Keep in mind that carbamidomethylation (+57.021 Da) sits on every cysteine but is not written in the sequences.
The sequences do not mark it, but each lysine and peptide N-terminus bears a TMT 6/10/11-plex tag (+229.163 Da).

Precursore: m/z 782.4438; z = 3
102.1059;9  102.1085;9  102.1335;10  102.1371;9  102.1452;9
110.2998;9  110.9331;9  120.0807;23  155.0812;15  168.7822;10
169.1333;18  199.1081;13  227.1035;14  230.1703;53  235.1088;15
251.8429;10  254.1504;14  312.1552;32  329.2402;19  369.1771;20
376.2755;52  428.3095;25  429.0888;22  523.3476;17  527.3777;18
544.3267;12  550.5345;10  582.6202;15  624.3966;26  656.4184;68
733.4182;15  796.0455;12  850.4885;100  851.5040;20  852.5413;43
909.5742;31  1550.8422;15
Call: VVVEPVGPVDFQPETFK
Probability correct: 99%
Next best: none found
Mods: only the fixed ones | Molecular formula: C105[13C]8H175N21[15N]2O30 | Mass error: +0.5 ppm | Intensity explained: 71% | Bonds covered: 10 of 16 | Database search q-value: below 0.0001 | Precursor neutral mass: 2344.310 Da | Residues the ladder does not order: P5-V6, P8-Q12, P13-E14
Identified fragments: 850.4885 [y5]; 656.4184 [b4]; 230.1703 [whole tag]; 376.2755 [y1]; 852.5413 [b6]; 312.1552 [internal PVD]; 909.5742 [b7]; 624.3966 [y3]; 428.3095 [b2]; 120.0807 [immonium F]; 369.1771 [internal GPVD]; 329.2402 [b1]; 527.3777 [b3]; 523.3476 [y2]; 155.0812 [internal GP]; 254.1504 [internal PVG]; 227.1035 [internal EP]; 199.1081 [internal EP-28]

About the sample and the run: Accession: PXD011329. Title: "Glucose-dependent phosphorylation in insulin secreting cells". Source species: Rattus norvegicus. Conditions of this sample: strain: INS-1E; material: cell lysate; medium: Krebs-Ringer bicarbonate HEPES buffer; multiplexed conditions: high glucose 16.7 mM and low glucose 2.5 mM at 5, 30 and 60 min. Digested with trypsin. The instrument used was LTQ Orbitrap Elite.